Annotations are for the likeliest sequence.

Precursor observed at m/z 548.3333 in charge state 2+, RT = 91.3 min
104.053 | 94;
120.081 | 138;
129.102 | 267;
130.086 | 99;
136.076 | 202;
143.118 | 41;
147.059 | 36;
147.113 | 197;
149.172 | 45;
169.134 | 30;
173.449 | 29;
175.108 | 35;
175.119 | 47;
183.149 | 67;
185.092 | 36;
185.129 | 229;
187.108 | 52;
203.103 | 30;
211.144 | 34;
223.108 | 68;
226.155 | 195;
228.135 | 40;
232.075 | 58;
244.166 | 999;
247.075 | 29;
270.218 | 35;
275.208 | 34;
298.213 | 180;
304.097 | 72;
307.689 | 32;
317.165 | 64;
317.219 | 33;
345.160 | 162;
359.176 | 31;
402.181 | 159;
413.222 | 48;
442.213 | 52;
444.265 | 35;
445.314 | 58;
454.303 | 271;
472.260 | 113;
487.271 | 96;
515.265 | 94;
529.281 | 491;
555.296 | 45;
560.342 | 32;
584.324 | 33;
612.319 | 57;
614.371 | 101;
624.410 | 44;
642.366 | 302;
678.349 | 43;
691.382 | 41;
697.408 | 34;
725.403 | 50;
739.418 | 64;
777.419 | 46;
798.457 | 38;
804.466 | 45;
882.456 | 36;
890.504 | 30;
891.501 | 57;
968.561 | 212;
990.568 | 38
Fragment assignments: y(1)+ +K = 147.113; y(2)+ +P = 244.166; y(4)+ +PI = 454.303; y(6)+ +GI = 624.410; b(2)+ +[+57.0215]-IG = 228.135; b(4)+ +IM = 472.260; b(5)+ +G = 529.281; b(6)+ +I = 642.366; b(7)+ +P = 739.418; y(1)-H2O+ = 129.102; y(1)-NH3+ = 130.086; y(2)-H2O+ = 226.155; a(1)+ = 143.118; a(4)+ = 444.265; a(6)+ = 614.371; internal-IP-CO = 183.149; internal-IP = 211.144; internal-GIMG = 359.176; imm(M) = 104.053
Best match: [+57.0215]-IGIMGIPIPK - likely, 75%

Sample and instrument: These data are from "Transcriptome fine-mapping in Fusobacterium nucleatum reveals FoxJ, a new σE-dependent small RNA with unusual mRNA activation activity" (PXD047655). Material from Fusobacterium nucleatum subsp. nucleatum ATCC 23726 was analysed. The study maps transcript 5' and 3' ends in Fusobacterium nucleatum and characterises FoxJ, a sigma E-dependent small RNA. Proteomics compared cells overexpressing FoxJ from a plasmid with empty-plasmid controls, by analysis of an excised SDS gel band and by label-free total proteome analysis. Sample conditions: strain: ATCC 23726; material: cells; genome: NZ_CP028109.1. The protease here was trypsin. The instrument in this experiment was Orbitrap Fusion; ions were fragmented by HCD.